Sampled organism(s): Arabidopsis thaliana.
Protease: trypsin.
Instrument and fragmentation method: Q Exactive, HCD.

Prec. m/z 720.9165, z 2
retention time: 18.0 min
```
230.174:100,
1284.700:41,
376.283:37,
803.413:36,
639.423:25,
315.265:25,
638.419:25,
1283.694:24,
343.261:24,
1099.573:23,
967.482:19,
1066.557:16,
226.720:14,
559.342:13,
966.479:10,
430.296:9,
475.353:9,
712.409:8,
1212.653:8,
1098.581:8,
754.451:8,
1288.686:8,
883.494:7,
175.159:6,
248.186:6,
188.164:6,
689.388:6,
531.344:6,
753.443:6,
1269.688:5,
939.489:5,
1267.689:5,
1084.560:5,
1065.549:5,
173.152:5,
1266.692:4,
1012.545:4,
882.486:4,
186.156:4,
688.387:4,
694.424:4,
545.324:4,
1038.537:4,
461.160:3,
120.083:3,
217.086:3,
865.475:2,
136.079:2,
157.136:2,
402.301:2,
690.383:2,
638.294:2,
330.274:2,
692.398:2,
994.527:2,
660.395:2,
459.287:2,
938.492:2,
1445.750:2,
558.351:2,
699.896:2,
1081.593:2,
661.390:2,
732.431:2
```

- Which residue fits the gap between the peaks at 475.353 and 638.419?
  Gap of 163.066 observed, consistent with residue mass 163.063 for tyrosine (Y).

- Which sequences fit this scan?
  [TMT6plex]-ISEEDYVK[TMT6plex]
Match confidence: almost certain, 99%
Close rivals: -

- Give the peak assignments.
  376.283 y1; 475.353 y2; 638.419 y3; 753.443 y4; 882.486 y5; 1098.581 y7; 343.261 b1; 430.296 b2; 559.342 b3; 688.387 b4; 803.413 b5; 966.479 b6; 1065.549 b7; 315.265 a1; 402.301 a2; 531.344 a3; 660.395 a4; 938.492 a6; 712.409 prec-NH3++; 461.160 int(SEED); 136.079 imm(Y); 230.174 whole tag; 661.390 a4 isotope

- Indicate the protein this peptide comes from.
  5-methyltetrahydropteroyltriglutamate--homocysteine methyltransferase 2 (MS2, Q9SRV5), residues 458 to 465; number of other genes with the same peptide: 2.

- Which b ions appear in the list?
  b1, b2, b3, b4, b5, b6 and b7.

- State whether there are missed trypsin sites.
  No.

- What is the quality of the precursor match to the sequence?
  With a calculated m/z of 720.9030, the error comes to +18.8 ppm.